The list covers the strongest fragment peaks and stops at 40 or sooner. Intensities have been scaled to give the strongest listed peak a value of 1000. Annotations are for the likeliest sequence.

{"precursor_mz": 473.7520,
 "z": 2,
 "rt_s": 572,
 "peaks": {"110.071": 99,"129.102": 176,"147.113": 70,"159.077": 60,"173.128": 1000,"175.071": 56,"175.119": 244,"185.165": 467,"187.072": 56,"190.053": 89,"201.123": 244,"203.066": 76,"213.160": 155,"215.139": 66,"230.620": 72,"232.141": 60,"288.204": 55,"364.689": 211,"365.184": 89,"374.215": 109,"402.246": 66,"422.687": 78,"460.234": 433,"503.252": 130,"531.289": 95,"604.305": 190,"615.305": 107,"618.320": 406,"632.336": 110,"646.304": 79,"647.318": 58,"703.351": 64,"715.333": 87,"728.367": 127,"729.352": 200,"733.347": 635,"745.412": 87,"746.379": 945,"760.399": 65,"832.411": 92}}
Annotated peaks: 173.128: a(2); 746.379: y(6); 618.320: y(5); 201.123: b(2); 175.119: y(1); 364.689: y(6)-H2O 2+; 729.352: y(6)-NH3; 728.367: y(6)-H2O; 531.289: y(4); 365.184: y(6)-NH3 2+; 402.246: y(3); 288.204: y(2)
Peptide matches:
- TVQSENIR (0.99)
Mods: none | Formula: C38H67N13O15 | Error: +1.6 ppm | Intensity explained: 49% | Bond coverage: 6 of 7 | Residues the ladder does not order: T1-V2

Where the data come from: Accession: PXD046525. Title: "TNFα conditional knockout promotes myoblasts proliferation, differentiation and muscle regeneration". The material is from Mus musculus. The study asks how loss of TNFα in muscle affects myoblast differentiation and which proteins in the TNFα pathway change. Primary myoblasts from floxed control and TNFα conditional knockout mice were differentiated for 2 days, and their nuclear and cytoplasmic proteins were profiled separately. Experimental condition: material: primary myoblasts; genotype: floxed control (Tnf flox); time: 2 days differentiation; extract: cytoplasmic protein fraction. Proteins were proteolysed with trypsin. Acquisition: HCD on Orbitrap Exploris 480.